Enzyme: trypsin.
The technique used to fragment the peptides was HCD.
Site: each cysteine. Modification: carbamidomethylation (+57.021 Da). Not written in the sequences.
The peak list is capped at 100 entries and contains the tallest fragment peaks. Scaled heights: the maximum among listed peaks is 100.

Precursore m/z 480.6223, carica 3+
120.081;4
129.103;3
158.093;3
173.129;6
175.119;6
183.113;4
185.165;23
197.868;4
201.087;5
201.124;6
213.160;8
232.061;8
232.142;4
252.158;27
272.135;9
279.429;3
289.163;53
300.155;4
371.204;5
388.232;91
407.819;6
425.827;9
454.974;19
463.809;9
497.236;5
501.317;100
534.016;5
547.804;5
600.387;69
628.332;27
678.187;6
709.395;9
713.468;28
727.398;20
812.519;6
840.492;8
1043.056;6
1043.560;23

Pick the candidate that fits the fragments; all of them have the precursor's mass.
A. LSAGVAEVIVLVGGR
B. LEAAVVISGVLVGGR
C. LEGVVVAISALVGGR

A, which is LSAGVAEVIVLVGGR.

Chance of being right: 90%
Matched peaks:
175.119	y1 +R
232.142	y2 +G
289.163	y3 +G
388.232	y4 +V
501.317	y5 +L
600.387	y6 +V
713.468	y7 +I
201.124	b2 +LS
628.332	b7
727.398	b8 +V
840.492	b9 +I
158.093	y1-NH3
272.135	y3-NH3
371.204	y4-NH3
183.113	b2-H2O
709.395	b8-H2O
173.129	a2
185.165	internal VI-CO
201.087	internal AE
213.160	internal VI
300.155	internal VAE